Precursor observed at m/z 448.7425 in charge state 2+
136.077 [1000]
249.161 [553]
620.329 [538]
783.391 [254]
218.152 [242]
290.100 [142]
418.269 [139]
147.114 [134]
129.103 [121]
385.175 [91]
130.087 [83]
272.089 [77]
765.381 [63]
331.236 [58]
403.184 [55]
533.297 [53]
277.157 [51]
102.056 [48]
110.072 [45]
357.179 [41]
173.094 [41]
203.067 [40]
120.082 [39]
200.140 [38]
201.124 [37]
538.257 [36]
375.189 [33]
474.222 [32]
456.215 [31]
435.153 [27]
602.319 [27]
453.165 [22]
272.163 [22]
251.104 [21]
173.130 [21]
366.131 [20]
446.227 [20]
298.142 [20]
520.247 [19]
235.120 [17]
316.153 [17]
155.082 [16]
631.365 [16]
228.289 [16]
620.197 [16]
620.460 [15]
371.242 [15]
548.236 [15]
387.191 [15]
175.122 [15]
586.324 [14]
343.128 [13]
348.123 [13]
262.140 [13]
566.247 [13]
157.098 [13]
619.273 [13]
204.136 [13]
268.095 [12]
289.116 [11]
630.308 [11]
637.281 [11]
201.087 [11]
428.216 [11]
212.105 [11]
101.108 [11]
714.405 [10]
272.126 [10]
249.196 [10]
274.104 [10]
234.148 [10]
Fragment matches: 147.114 [y1+ +K], 218.152 [y2+ +A], 331.236 [y3+ +L], 418.269 [y4+ +S], 533.297 [y5+ +D], 620.329 [y6+ +S], 783.391 [y7+ +Y], 277.157 [b2+ +LY], 566.247 [b5+ +SDS], 129.103 [y1-H2O+], 130.087 [y1-NH3+], 200.140 [y2-H2O+], 201.124 [y2-NH3+], 602.319 [y6-H2O+], 765.381 [y7-H2O+], 548.236 [b5-H2O+], 249.161 [a2+], 538.257 [a5+], 203.067 [SD internal], 251.104 [YS internal], 272.089 [SDS-H2O internal], 272.163 [SLA internal], 290.100 [SDS internal], 298.142 [DSL-H2O internal], 316.153 [DSL internal], 348.123 [YSD-H2O internal], 366.131 [YSD internal], 387.191 [DSLA internal], 403.184 [SDSL internal], 453.165 [YSDS internal], 101.108 [immonium K], 136.077 [immonium Y]
Peptide matches:
- LYSDSLAK 99%
Mods: none
Molecular formula: C40H65N9O14
Precursor mass error: +6.0 ppm
Cleavages seen: 7 of 7
Organism: Bombyx mori

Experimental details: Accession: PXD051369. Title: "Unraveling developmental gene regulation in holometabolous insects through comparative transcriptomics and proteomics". organism=Bombyx mori. Digestion of the proteins employed trypsin. Fragmentation was carried out by HCD, with Orbitrap Exploris 480 as the instrument.